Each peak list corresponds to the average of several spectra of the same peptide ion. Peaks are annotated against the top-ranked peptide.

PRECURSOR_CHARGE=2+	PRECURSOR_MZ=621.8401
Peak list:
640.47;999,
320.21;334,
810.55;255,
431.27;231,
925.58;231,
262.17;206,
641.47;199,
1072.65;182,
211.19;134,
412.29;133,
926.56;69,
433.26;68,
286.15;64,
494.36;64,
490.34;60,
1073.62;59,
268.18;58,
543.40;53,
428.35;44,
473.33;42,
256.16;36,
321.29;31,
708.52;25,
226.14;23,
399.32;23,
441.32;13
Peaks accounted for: 262.17 (y2 +DK) | 543.40 (y5 +IPA) | 640.47 (y6 +P) | 320.21 (y6++) | 810.55 (y8 +GL) | 925.58 (y9 +D) | 1072.65 (y10 +F) | 433.26 (b4) | 490.34 (b5 +G) | 412.29 (y4-H2O) | 473.33 (b5-NH3) | 641.47 (y6 M+1) | 926.56 (y9 M+1) | 1073.62 (y10 M+1)
Matches:
* GIFDGLPIPADK, probability 0.99
Monoisotopic mass: 1241.6656 Da
Intensity explained: 79%
Residues the ladder does not order: G1-I2, I8-A10, D11-K12

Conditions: Derived from Zea mays. The peptide ions were fragmented by HCD. Fragments were measured at unit resolution, so match them within 0.5 m/z.